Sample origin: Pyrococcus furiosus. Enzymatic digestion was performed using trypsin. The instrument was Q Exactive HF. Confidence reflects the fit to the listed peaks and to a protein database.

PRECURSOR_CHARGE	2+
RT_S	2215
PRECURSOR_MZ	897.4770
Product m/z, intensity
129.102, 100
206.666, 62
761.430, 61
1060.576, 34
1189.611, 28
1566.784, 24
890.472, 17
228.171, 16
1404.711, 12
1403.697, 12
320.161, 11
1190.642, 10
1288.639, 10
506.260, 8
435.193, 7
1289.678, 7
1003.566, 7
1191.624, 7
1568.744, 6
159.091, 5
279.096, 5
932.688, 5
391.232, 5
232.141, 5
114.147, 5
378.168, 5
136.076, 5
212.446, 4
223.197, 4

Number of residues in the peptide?
Residues: 16.

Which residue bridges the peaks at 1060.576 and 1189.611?
They sit 129.035 apart, and that matches glutamate (E) (residue mass 129.043).

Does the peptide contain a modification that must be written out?
No, none to report.

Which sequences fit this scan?
1. VKYDVEGLEPGLYVGR	99%

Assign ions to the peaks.
y2: 232.141
y7: 761.430
y8: 890.472
y9: 1003.566
y10: 1060.576
y11: 1189.611
y13: 1403.697
y14: 1566.784
b2: 228.171
b3: 391.232
b4: 506.260
internal YD: 279.096
internal YVG: 320.161
internal YDV: 378.168
Imm-Y: 136.076
y13 13C: 1404.711

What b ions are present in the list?
b2, b3 and b4.

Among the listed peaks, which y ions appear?
y2, y7, y8, y9, y10, y11, y13 and y14.

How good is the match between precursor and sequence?
Theory gives m/z 897.4753; the error is then +1.9 ppm.